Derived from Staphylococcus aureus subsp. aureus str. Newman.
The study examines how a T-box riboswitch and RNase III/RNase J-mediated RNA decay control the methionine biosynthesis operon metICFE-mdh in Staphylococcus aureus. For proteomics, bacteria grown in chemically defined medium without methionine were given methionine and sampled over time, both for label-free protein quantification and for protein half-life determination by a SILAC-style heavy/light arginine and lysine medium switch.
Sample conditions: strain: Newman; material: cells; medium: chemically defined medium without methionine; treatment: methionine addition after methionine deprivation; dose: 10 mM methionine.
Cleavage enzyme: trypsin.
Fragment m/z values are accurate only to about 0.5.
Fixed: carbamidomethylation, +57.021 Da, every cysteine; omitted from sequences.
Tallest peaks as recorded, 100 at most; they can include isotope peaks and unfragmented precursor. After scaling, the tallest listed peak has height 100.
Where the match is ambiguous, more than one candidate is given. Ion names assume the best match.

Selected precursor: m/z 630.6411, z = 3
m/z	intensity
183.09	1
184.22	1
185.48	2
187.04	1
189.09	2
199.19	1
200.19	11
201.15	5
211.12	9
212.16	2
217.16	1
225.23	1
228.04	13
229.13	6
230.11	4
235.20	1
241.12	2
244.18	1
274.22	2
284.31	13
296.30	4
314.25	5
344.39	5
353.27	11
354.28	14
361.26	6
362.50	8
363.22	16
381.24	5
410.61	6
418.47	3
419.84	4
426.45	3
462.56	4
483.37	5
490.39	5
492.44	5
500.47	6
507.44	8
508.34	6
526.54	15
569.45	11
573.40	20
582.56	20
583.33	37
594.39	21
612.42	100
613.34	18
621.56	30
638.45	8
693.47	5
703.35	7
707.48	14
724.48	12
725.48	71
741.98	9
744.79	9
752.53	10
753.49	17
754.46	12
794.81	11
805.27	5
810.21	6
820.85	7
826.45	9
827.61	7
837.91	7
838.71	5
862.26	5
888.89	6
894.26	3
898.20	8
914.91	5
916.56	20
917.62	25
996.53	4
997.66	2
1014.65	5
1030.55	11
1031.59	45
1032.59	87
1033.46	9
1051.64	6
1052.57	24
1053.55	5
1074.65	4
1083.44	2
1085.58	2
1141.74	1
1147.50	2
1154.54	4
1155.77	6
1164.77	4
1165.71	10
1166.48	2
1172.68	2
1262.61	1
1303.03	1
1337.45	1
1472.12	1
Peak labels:
284.31: y2 +VR[+10.0083]
200.19: y3++ +D
725.48: y6 +PTQ
363.22: y6++
419.84: y7++ +L
462.56: b7++
1052.57: b8 +E
1165.71: b9 +L
583.33: b9++
1262.61: b10 +P
381.24: y3-H2O
707.48: y6-H2O
621.56: y10-H2O++
752.53: y12-H2O++
1053.55: b8 M+1
Sequence: TMK[+8.0142]FDYEELPTQDVR[+10.0083] (98%)
PTMs: a heavy SILAC label on K3 and a heavy SILAC label on R15 | Theoretical neutral mass: 1888.8996 Da | Intensity explained: 25% | From protein: UPF0297 protein NWMN_1518 (NWMN_1518, A6QHF8) | Protein's organism: Staphylococcus aureus